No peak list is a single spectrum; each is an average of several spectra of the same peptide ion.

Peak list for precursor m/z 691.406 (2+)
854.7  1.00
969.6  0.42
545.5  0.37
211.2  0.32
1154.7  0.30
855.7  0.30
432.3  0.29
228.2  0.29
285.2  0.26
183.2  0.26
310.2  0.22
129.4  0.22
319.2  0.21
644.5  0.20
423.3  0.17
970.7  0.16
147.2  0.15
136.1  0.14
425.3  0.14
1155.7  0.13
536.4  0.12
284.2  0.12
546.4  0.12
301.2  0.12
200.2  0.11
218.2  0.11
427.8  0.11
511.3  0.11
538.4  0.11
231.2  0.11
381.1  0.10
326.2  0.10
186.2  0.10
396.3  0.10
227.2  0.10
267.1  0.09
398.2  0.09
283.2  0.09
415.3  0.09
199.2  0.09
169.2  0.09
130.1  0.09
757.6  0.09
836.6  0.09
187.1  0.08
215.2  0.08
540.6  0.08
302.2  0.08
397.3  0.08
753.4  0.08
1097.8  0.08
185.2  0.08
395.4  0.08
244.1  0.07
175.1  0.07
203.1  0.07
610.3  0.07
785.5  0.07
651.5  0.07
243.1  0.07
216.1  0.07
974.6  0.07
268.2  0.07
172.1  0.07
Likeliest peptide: LNGQDPLVILTAK - 99%
Modified residues: none | Explained intensity: 59%
Explained peaks: 147.2 y1; 200.2 a2 or y2-H2O; 211.2 b2-NH3; 218.2 y2; 228.2 b2; 267.1 b3-H2O; 285.2 b3; 319.2 y3; 395.4 b4-H2O; 396.3 b4-NH3; 415.3 y4-NH3; 427.8 y8^2; 432.3 y4; 511.3 b5-NH3; 545.5 y5; 546.4 y5+i; 644.5 y6; 757.6 y7; 836.6 y8-H2O; 854.7 y8; 855.7 y8+i; 969.6 y9; 970.7 y9+i; 1097.8 y10; 1154.7 y11; 1155.7 y11+i

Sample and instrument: The sample material stems from Zea mays. Frag. method: HCD. Fragment m/z values are accurate only to about 0.5.